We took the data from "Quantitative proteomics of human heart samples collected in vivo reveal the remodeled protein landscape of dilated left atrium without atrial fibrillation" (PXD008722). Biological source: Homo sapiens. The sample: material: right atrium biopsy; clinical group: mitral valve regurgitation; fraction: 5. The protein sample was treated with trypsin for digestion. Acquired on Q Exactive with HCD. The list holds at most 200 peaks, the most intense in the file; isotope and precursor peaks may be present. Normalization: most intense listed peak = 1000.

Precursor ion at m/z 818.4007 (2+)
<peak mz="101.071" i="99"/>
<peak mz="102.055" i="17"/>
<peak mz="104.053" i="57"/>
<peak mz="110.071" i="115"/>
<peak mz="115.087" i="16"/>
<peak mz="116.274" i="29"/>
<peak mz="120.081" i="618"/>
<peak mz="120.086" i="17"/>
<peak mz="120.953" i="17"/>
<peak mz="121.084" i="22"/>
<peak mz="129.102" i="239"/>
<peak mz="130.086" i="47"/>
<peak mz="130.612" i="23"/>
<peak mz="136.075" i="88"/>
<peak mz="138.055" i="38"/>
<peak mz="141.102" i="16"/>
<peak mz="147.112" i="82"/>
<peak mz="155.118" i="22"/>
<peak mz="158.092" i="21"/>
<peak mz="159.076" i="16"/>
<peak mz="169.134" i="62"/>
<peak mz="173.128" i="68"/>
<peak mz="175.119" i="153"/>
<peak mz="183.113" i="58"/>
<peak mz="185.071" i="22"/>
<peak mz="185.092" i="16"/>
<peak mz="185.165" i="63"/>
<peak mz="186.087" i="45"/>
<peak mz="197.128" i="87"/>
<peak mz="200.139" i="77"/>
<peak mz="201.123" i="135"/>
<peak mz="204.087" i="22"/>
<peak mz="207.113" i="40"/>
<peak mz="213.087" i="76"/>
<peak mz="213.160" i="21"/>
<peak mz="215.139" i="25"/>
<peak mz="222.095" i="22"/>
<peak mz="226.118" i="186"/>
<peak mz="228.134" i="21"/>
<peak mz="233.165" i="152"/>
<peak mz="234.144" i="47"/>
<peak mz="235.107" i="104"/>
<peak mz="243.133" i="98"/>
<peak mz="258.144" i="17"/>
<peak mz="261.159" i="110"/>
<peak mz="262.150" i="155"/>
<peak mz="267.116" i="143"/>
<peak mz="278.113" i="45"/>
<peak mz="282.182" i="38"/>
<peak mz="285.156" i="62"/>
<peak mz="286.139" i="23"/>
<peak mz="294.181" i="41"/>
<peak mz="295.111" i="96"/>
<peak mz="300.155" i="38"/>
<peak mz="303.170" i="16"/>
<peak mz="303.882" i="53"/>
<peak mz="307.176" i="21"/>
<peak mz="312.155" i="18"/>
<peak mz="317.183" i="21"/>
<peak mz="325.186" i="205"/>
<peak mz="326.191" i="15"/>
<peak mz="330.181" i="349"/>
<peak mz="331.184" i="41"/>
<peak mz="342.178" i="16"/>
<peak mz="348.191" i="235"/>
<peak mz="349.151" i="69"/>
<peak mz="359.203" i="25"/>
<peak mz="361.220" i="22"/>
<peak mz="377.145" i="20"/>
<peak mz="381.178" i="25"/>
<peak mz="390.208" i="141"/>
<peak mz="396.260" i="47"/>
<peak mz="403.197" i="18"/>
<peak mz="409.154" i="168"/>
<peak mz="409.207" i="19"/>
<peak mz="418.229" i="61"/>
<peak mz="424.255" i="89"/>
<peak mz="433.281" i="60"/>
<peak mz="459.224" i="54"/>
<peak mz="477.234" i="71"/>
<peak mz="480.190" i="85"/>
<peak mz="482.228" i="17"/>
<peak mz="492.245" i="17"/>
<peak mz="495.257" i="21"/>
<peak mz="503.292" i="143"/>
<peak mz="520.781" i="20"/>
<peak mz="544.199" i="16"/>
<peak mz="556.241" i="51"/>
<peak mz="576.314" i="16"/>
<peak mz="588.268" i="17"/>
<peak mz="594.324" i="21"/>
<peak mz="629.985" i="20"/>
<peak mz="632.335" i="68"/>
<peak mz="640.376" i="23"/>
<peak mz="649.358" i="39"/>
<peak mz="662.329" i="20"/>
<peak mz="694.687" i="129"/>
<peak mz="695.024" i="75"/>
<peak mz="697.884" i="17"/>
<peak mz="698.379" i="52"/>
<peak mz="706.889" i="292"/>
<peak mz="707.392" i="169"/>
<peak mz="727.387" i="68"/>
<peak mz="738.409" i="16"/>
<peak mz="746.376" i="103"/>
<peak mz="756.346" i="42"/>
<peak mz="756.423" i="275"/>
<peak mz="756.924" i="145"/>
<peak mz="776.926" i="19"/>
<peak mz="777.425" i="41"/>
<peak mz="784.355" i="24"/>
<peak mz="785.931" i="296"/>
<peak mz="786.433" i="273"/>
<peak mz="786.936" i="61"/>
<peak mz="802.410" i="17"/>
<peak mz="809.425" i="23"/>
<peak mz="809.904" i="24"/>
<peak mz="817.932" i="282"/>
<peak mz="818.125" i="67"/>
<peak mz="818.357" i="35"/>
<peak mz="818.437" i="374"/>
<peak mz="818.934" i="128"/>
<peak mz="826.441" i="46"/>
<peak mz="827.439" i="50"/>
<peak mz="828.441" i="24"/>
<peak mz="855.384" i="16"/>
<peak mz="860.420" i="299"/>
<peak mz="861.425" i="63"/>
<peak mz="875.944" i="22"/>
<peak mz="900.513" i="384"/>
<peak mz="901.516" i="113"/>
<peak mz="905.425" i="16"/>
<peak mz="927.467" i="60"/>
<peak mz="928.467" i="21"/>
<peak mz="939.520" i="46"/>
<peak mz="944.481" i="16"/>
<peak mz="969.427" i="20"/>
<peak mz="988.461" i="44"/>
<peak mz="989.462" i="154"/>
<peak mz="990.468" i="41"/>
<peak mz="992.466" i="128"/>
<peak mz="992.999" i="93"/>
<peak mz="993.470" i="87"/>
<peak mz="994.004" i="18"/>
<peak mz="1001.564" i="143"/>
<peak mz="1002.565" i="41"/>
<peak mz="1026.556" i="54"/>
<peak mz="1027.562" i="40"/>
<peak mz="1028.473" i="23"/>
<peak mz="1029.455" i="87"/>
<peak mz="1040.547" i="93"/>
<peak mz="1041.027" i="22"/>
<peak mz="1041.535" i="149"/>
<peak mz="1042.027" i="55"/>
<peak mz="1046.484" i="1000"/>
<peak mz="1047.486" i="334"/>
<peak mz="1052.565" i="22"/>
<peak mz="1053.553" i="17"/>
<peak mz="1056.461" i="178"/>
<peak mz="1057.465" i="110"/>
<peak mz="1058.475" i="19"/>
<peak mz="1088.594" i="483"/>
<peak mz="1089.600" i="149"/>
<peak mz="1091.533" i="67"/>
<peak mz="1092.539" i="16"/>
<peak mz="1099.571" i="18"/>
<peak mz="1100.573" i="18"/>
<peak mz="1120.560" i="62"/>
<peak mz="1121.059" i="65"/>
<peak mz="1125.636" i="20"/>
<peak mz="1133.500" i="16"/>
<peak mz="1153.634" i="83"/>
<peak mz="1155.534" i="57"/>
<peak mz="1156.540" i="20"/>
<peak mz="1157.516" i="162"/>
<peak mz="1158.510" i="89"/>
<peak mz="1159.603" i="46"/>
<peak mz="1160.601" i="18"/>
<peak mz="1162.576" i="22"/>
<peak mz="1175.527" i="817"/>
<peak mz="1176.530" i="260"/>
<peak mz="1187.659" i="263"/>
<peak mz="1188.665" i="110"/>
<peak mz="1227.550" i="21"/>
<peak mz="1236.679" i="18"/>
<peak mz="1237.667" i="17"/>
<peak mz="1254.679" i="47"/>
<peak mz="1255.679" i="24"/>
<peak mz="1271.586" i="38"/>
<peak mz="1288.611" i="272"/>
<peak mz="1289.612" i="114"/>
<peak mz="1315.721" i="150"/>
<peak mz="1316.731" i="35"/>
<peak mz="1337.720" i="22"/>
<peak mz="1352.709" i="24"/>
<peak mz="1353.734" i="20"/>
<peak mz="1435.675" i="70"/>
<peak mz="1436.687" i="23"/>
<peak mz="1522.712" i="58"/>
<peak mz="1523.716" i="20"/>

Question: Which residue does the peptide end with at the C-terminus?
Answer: R, arginine.

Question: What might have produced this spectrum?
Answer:
* ISFLEGENNELQSR, 99%

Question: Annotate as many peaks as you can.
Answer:
101.07: imm Q
102.06: imm E
120.08: imm F
121.08: imm F isotope
158.09: y1-NH3
173.13: a2
175.12: y1
183.11: b2-H2O
201.12: b2
207.11: int. SF-CO
215.14: int. LE-CO
233.17: int. FL-CO
235.11: int. SF
243.13: int. LE
261.16: int. FL
262.15: y2
300.16: int. LEG
330.18: b3-H2O
331.18: b3-H2O isotope
348.19: b3
390.21: y3
477.23: int. SFLE
503.29: y4
588.27: y10 2+
632.34: y5
746.38: y6
860.42: y7
861.43: y7 isotope
989.46: y8
990.47: y8 isotope
1028.47: y9-H2O
1029.46: y9-NH3
1046.48: y9
1047.49: y9 isotope
1133.50: b10
1157.52: y10-H2O
1158.51: y10-H2O isotope
1175.53: y10
1176.53: y10 isotope
1271.59: y11-NH3
1288.61: y11
1289.61: y11 isotope
1435.68: y12
1436.69: y12 isotope
1522.71: y13
1523.72: y13 isotope
Probable co-eluting peptide: IKGGADVSGGVSAPDISLGEGHLSVK/3 at m/z 817.43, with y1 147.11, y6 640.38, y8 826.44, y9 939.52, y10 1026.56, b13 1099.57